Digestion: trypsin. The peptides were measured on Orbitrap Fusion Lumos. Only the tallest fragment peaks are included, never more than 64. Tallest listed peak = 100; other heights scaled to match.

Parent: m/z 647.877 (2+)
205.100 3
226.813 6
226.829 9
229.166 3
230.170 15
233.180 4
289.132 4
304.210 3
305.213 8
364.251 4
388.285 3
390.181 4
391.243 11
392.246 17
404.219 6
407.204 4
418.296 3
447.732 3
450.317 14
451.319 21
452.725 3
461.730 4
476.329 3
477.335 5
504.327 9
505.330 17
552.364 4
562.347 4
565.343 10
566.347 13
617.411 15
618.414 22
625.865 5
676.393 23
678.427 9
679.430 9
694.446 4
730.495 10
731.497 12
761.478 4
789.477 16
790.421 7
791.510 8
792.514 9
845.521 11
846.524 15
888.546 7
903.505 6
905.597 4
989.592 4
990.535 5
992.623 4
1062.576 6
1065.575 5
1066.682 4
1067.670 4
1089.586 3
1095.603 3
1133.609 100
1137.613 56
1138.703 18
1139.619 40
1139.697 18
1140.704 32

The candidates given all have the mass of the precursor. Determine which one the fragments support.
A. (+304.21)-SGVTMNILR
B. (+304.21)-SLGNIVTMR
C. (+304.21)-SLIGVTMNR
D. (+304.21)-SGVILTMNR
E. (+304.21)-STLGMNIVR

(+304.21)-SLGNIVTMR, choice B.

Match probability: 99%
Labelled peaks: y2-NH3 at 289.132 | intact tag at 305.213 | a1 at 364.251 | y3-NH3 at 390.181 | b1 at 392.246 | y3 at 407.204 | a2 at 477.335 | b2 at 505.330 | b3 at 562.347 | b4 at 676.393 | a5 at 761.478 | b5 at 789.477 | y7 at 790.421 | b6 at 888.546 | y8 at 903.505 | b7 at 989.592